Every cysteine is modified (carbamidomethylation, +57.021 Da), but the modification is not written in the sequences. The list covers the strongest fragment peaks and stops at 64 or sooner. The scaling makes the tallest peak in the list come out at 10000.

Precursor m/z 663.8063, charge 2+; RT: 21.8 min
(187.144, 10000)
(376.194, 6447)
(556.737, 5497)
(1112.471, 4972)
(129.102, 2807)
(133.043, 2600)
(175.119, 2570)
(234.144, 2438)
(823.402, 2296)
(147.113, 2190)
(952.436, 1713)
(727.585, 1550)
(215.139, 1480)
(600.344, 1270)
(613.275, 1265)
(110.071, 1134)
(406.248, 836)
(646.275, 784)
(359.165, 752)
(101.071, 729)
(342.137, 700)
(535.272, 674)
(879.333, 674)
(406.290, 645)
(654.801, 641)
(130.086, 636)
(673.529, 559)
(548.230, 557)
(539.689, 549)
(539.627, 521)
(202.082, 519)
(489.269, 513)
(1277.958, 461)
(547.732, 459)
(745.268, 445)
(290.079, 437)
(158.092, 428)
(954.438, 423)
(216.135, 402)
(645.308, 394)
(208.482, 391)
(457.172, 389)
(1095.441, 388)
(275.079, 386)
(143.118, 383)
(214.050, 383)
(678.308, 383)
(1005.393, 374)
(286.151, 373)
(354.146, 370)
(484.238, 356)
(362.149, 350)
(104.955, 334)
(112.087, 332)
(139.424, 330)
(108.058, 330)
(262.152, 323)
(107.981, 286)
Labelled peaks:
m/z 147.113: y1
m/z 234.144: y2
m/z 535.272: y5
m/z 823.402: y7
m/z 952.436: y8
m/z 1112.471: y9
m/z 556.737: y9++
m/z 613.275: y10++
m/z 215.139: b2
m/z 129.102: y1-H2O
m/z 130.086: y1-NH3
m/z 216.135: y2-H2O
m/z 1095.441: y9-NH3
m/z 547.732: y9-H2O++
m/z 548.230: y9-NH3++
m/z 1005.393: b8-NH3
m/z 187.144: a2
m/z 654.801: precursor-H2O++
m/z 290.079: internal CE
m/z 133.043: imm(C(cam))
First choice: TLCECKETASK (almost certain)
Chemical formula: C52H91N15O21S2
Mass error: +1.9 ppm
Organism: Homo sapiens

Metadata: Taxon: Homo sapiens. Conditions of this sample: material: cell line; strain: OVCA433. The proteins underwent trypsin digestion. These are HCD spectra.